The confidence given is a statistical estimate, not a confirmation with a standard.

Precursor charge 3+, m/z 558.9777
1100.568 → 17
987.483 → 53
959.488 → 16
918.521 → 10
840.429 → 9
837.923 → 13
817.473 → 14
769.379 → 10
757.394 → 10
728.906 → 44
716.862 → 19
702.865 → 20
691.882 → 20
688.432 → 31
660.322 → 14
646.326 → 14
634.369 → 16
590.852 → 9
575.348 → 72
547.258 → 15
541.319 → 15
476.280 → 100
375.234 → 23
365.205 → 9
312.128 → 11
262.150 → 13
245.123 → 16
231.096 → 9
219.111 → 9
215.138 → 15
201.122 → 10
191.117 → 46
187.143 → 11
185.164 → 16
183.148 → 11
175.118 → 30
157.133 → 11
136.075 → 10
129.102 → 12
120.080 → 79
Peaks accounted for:
175.118 y1
262.150 y2
375.234 y3
476.280 y4
575.348 y5
688.432 y6
817.473 y7
918.521 y8
728.906 y12^2+
219.111 b2
547.258 b4
757.394 b6
987.483 b8
1100.568 b9
245.123 y2-NH3
634.369 y11-NH3^2+
840.429 b7-H2O
191.117 a2
959.488 a8
187.143 int. IT-CO
201.122 int. VT
215.138 int. IT
231.096 int. TE
120.080 imm F
Peptide call: AFD[Carbamidomethyl]RPITELVTLSR
How sure: fair
Measured neutral mass: 1673.911 Da

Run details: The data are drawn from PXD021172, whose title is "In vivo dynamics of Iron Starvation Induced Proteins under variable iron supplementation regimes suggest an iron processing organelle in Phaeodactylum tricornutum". Sample species: Phaeodactylum tricornutum. The study follows the in vivo localisation of fluorescently tagged iron starvation induced proteins in the diatom Phaeodactylum tricornutum under different iron sources and iron status. A global proteomic analysis compared iron-deficient cells with iron-deficient cells exposed to the siderophore-analogue gallium-desferrichrome (Ga(III)-DFCH) to identify cellular responses to siderophores. The sample: material: cells. Proteolysis was carried out with trypsin. Measurements were performed with Q Exactive Plus as the instrument.